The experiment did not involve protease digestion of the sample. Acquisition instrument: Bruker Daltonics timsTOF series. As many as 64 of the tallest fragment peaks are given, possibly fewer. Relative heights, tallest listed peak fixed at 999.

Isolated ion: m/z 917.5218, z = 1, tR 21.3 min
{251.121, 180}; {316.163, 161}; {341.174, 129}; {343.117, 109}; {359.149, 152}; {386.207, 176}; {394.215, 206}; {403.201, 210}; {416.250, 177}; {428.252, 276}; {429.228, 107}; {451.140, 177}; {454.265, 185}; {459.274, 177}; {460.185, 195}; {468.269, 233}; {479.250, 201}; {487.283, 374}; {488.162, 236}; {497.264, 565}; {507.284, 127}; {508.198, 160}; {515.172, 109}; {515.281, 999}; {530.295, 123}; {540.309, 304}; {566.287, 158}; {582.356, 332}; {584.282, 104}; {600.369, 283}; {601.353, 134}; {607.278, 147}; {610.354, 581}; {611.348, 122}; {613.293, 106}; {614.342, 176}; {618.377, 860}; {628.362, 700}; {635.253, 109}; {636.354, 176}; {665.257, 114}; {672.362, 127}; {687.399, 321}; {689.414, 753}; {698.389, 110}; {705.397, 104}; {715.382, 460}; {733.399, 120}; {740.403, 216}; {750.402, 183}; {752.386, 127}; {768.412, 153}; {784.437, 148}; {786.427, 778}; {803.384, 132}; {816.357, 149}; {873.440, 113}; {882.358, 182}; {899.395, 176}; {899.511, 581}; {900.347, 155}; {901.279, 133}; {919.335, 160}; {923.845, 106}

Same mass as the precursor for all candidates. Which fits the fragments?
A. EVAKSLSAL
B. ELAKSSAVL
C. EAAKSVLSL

Answer A: EVAKSLSAL.

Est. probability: 99%
Fragment annotation:
mz,ion
515.281,b5
618.377,y6
786.427,b8
689.414,y7
628.362,b6
610.354,b6-H2O
899.511,precursor-H2O
497.264,b5-H2O
715.382,b7
487.283,a5
687.399,a7
600.369,y6-H2O
428.252,b4
416.250,int(KSLS)
768.412,b8-H2O
601.353,y6-NH3
611.348,b6-NH3